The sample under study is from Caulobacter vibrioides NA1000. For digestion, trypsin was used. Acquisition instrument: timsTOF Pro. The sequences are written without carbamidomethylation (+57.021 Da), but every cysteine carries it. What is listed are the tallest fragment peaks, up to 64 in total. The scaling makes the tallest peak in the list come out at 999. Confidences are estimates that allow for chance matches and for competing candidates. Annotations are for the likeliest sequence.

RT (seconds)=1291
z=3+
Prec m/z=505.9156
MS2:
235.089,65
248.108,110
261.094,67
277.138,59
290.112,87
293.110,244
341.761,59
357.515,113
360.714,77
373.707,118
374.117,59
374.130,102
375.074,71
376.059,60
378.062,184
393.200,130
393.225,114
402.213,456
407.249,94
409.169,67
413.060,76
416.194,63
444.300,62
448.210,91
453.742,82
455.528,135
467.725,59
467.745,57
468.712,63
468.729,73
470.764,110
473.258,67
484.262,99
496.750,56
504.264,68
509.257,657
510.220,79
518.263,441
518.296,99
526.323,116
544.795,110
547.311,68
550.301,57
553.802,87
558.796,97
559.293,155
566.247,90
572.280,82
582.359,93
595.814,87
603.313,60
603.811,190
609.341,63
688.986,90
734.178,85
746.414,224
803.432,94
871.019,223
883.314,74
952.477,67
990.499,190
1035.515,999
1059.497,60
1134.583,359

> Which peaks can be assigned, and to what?
277.138 b2-NH3 | 293.110 y2-H2O | 373.707 b6^2+ | 402.213 b7^2+ | 407.249 b3 | 467.745 b8^2+ | 509.257 b9-H2O^2+ | 518.263 b9^2+ | 558.796 b10-H2O^2+ | 559.293 b10-NH3^2+ | 603.313 b11^2+ | 609.341 b5 | 746.414 b6 | 803.432 b7 | 1035.515 b9 | 1134.583 b10

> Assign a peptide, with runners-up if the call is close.
RHLTTHGMTVAEY 0.99